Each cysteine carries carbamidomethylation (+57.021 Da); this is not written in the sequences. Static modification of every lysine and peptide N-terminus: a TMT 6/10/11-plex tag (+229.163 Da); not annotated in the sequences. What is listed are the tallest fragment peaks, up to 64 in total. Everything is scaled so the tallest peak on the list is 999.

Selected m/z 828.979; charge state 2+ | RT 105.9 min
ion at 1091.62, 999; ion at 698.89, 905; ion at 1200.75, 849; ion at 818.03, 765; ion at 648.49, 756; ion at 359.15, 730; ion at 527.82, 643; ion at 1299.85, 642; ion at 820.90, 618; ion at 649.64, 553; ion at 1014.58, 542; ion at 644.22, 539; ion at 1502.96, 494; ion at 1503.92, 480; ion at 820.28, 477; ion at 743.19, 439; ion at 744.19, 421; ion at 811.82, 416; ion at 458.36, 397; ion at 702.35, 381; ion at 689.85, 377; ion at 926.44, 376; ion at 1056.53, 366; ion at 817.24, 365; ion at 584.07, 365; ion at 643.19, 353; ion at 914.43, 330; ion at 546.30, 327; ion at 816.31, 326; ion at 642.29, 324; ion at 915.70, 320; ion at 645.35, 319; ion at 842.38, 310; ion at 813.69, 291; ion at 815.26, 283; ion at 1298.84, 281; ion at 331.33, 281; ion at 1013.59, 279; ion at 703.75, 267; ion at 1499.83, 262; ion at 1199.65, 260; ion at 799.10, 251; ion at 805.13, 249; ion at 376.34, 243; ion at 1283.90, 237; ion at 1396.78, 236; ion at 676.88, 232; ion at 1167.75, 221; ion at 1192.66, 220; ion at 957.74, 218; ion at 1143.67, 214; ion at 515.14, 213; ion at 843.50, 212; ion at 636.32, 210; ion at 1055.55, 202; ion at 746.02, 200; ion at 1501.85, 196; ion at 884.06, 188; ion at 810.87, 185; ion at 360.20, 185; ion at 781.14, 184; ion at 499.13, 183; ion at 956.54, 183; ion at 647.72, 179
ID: EVGEVVNVNIISR (confidence 0.99)
Modified residues: only the fixed ones; Chemical formula: C69[13C]4H126N19[15N]O23; Intensity explained: 24%; Observed mass: 1655.943 Da; Cleavage: one end was not made by the enzyme
Fragment annotation:
a1	331.33
b1	359.15
b1 M+1	360.20
b2	458.36
b3	515.14
b4	644.22
b5	743.19
y7	815.26
precursor-H2O++	820.28
b6	842.38
b6 M+1	843.50
y8	914.43
b7	956.54
y9	1013.59
b8	1055.55
y11	1199.65
y12	1298.84

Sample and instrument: Organism(s): Paratrimastix pyriformis. Sample conditions: material: cells; tmt channels: differential centrifugation subcellular fractions (LOPIT). Peptides were produced with trypsin as the protease. MS/MS on Orbitrap Fusion, fragmentation by CID. Fragments were measured at unit resolution, so match them within 0.5 m/z.